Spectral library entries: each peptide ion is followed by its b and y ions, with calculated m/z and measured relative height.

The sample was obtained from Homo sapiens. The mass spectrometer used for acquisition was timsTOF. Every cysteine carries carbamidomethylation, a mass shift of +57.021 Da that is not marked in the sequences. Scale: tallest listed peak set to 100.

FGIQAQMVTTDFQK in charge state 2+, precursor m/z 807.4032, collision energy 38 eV
275.171 31 y2
318.181 20 b3
422.240 19 y3
446.240 31 b4
517.277 26 b5
537.267 34 y4
638.314 64 y5
645.336 16 b6
739.362 94 y6
776.376 25 b7
838.430 29 y7
875.444 23 b8
969.471 70 y8
976.492 15 b9
1077.540 5 b10
1097.530 70 y9
1168.567 100 y10
1192.567 5 b11
1296.625 22 y11
1339.635 8 b12
1466.731 7 y13

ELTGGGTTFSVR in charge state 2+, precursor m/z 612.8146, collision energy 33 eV
243.134 26 b2
274.187 37 y2
344.182 52 b3
361.219 98 y3
401.203 55 b4
508.288 100 y4
515.246 40 b6
609.336 23 y5
710.383 58 y6
767.405 23 y7
824.426 43 y8
881.448 76 y9
982.495 23 y10

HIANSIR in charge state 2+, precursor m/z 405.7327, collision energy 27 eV
251.150 25 b2
322.187 20 b3
436.230 23 b4
489.278 22 y4
523.262 9 b5
560.315 100 y5
673.399 65 y6

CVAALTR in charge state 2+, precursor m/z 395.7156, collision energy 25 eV
260.106 34 b2
276.167 41 y2
331.143 23 b3
389.251 37 y3
402.181 36 b4
460.288 31 y4
515.265 39 b5
531.325 100 y5
630.393 47 y6

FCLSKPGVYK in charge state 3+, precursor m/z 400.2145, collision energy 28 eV
310.176 87 y2
409.245 47 y3
421.190 35 b3
466.266 75 y4
508.222 32 b4
563.319 100 y5
691.414 35 y6
778.446 67 y7

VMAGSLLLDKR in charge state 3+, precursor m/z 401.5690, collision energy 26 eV
303.214 82 y2
418.241 61 y3
451.277 28 y8^2
486.795 60 y9^2
531.325 44 y4
644.409 100 y5
757.493 52 y6
844.525 41 y7

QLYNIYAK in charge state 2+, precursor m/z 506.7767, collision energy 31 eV
218.150 32 y2
381.213 100 y3
405.213 18 b3
494.297 13 y4
519.256 28 b4
608.340 51 y5
632.340 27 b5
771.404 51 y6
795.404 16 b6
884.488 15 y7

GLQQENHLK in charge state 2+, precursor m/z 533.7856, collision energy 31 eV
260.197 28 y2
299.171 18 b3
397.256 100 y3
427.230 23 b4
511.299 50 y4
640.341 92 y5
670.315 17 b6
768.400 52 y6
807.374 45 b7
896.458 31 y7
920.458 21 b8

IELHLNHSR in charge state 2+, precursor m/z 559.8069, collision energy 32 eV
243.134 50 b2
262.151 55 y2
399.210 19 y3
493.277 27 b4
513.253 66 y4
606.361 30 b5
626.337 100 y5
763.396 72 y6
876.480 31 y7
944.495 29 b8
1005.522 37 y8

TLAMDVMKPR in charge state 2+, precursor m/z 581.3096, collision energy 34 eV
215.139 34 b2
286.176 80 b3
400.267 18 y3
531.307 41 y4
532.244 23 b5
630.376 21 y5
745.403 100 y6
876.443 90 y7
947.480 67 y8
1060.564 17 y9

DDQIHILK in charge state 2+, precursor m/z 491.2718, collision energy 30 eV
231.061 20 b2
260.197 26 y2
359.120 29 b3
373.281 52 y3
472.204 26 b4
510.340 98 y4
609.263 100 b5
623.424 73 y5
722.347 58 b6
751.482 67 y6
835.431 88 b7
866.509 17 y7

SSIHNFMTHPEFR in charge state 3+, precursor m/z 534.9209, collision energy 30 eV
226.119 39 y3^2
274.645 58 y4^2
322.187 84 y2
343.174 90 y5^2
393.698 37 y6^2
409.187 23 b7^2
425.214 56 b4
451.230 74 y3
459.219 38 y7^2
459.711 49 b8^2
528.240 27 b9^2
532.753 98 y8^2
539.257 62 b5
548.283 100 y4
589.774 23 y9^2
641.288 85 b11^2
658.304 42 y10^2
685.342 31 y5
686.326 20 b6
714.846 65 y11^2
758.362 33 y12^2
786.389 59 y6
817.366 29 b7
917.430 80 y7
918.414 52 b8
1064.498 23 y8
1178.541 25 y9